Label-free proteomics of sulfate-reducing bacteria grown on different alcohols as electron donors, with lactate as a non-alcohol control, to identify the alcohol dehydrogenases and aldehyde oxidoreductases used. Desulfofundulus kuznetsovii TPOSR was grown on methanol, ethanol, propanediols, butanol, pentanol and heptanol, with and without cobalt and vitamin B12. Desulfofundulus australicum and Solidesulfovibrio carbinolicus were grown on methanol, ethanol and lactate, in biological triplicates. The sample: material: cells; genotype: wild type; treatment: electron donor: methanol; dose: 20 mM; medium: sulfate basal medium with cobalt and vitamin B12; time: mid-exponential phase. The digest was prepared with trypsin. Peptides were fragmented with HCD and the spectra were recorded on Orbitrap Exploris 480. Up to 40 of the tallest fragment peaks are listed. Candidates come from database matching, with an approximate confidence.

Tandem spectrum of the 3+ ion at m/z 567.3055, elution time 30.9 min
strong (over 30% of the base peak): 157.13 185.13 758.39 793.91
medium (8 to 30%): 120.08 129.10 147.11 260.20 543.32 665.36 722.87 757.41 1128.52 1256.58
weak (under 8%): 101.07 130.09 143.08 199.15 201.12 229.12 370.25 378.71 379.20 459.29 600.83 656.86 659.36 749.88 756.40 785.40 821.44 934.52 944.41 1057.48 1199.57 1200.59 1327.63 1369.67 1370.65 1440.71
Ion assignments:
m/z 147.11: y1
m/z 260.20: y2
m/z 459.29: y4
m/z 543.32: y9²⁺
m/z 600.83: y10²⁺
m/z 665.36: y11²⁺
m/z 722.87: y12²⁺
m/z 758.39: y13²⁺
m/z 793.91: y14²⁺
m/z 185.13: b2
m/z 1128.52: b10
m/z 1440.71: b13
m/z 129.10: y1-H2O
m/z 130.09: y1-NH3
m/z 370.25: y3-H2O
m/z 749.88: y13-NH3²⁺
m/z 785.40: y14-NH3²⁺
m/z 157.13: a2
m/z 143.08: int AA
m/z 201.12: int VE-CO
m/z 229.12: int VE
m/z 101.07: immonium Q
Possible identities:
  LAADEDVERELAQIK, probability 99%
Formula: C72H122N20O27
Precursor error: +9.3 ppm
Matched intensity: 81%
Backbone bonds with an ion: 10 of 14
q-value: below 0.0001
Protein: Phage shock protein A (C3Y92_03495, A0A4P6HHU5)
Residues: 207-221
Residues the ladder does not order: V7-E10, A12-Q13